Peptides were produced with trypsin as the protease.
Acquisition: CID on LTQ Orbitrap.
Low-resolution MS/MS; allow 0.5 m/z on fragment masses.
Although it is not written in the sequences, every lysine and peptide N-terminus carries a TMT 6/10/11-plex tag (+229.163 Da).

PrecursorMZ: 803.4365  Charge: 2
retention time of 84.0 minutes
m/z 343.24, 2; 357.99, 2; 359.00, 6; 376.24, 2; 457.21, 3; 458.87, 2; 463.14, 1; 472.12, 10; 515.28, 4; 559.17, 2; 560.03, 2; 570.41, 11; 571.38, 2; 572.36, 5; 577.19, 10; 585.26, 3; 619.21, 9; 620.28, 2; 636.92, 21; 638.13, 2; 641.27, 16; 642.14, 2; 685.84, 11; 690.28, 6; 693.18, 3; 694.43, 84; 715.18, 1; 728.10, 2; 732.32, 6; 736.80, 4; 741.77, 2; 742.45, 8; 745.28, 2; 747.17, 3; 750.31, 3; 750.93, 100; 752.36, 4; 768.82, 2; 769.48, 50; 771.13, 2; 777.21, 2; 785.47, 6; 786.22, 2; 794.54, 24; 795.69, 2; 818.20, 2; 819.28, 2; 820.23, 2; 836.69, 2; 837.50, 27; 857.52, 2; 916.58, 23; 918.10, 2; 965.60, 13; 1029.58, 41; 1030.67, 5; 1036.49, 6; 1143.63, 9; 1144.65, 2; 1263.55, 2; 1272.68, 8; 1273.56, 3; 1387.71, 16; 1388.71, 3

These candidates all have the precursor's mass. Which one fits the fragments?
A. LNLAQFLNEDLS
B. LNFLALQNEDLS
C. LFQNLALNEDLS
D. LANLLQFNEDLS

(A)
b and y ions matched in the spectrum: 17 for A, 10 for B, 11 for C and 10 for D.

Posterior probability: 0.99
Interpreted peaks:
ion	m/z
b1	343.24
b2	457.21
y4	463.14
b3	570.41
b3 iso1	571.38
y5	577.19
b4	641.27
b4 iso1	642.14
y6	690.28
b5-NH3	752.36
b5	769.48
p-H2O++	794.54
y7	837.50
b6	916.58
y8	965.60
b7	1029.58
b7 iso1	1030.67
y9	1036.49
b8	1143.63
b8 iso1	1144.65
b9	1272.68
b9 iso1	1273.56
b10	1387.71
b10 iso1	1388.71